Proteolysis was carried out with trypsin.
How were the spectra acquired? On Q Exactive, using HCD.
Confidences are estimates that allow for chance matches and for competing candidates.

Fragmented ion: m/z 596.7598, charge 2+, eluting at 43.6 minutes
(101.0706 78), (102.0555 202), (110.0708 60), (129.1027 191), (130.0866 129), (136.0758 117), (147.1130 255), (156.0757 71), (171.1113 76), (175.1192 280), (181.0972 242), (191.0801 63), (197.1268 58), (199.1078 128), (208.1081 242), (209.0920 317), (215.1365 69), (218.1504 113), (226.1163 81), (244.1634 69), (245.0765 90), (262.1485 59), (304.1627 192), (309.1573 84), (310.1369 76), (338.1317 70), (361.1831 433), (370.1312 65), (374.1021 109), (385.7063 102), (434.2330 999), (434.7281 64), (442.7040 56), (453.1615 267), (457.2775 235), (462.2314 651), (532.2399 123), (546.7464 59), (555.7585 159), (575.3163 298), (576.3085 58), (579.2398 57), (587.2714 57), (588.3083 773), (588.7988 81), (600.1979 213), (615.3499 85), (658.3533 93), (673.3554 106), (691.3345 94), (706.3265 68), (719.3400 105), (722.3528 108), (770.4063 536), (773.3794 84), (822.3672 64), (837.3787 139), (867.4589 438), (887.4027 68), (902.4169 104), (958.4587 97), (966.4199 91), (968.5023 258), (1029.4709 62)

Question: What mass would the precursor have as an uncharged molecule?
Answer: With 1.00728 as the proton mass, (m/z − 1.00728) × 2 = 1191.505 Da.

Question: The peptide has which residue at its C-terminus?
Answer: It is arginine (R).

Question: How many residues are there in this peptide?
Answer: 10 residues.

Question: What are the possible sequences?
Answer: EPEDM(ox)ITGER, 99%

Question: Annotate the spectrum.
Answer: 102.0555 (a1) | 175.1192 (y1) | 199.1078 (a2) | 209.0920 (b2-H2O) | 304.1627 (y2) | 338.1317 (b3-H2O) | 361.1831 (y3) | 453.1615 (b4-H2O) | 462.2314 (y4) | 532.2399 (y9²⁺) | 575.3163 (y5) | 600.1979 (b5-H2O) | 658.3533 (y6-CH4SO) | 722.3528 (y6) | 773.3794 (y7-CH4SO) | 837.3787 (y7) | 902.4169 (y8-CH4SO) | 966.4199 (y8)
Probably co-isolated: QPTPPSEPAAAK (2+, m/z 597.31): 147.1130 (y1) | 218.1504 (y2) | 457.2775 (y5) | 673.3554 (y7) | 770.4063 (y8) | 867.4589 (y9) | 968.5023 (y10)